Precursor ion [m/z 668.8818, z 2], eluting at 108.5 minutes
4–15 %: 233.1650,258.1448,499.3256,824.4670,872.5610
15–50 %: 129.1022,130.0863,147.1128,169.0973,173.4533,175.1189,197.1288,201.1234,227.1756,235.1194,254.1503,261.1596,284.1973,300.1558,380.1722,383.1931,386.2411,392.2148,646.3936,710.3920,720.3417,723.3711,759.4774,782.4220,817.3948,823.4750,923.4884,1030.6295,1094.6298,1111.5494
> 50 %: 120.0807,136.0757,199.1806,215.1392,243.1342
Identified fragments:
y1+	147.1128
y6+	710.3920
y7+	823.4750
y10+	1094.6298
b2+	243.1342
b3+	300.1558
y1-H2O+	129.1022
y1-NH3+	130.0863
y4-CH4SO+	386.2411
y5-CH4SO+	499.3256
y6-CH4SO+	646.3936
y7-CH4SO+	759.4774
y8-CH4SO+	872.5610
y10-CH4SO+	1030.6295
b4-H2O+	383.1931
a2+	215.1392
imm(F)	120.0807
ID: LEGTLIFLM[+15.9949]GVK (0.90)
Chemical formula: C62H105N13O17S | Species: Fusobacterium nucleatum | Precursor neutral mass: 1335.749 Da | Order not shown by the fragments: L1-E2, T4-L5, F7-V11

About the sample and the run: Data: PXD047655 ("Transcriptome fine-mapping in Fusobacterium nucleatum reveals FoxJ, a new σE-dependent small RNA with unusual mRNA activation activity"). Taxonomy: Fusobacterium nucleatum subsp. nucleatum ATCC 23726. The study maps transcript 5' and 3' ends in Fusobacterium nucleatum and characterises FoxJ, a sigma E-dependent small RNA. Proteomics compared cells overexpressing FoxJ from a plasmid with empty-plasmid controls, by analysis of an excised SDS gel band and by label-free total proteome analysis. Experimental condition: strain: ATCC 23726; material: cells; genome: NZ_CP028109.1. Digestion: trypsin. Instrument: Orbitrap Fusion (fragmentation by HCD).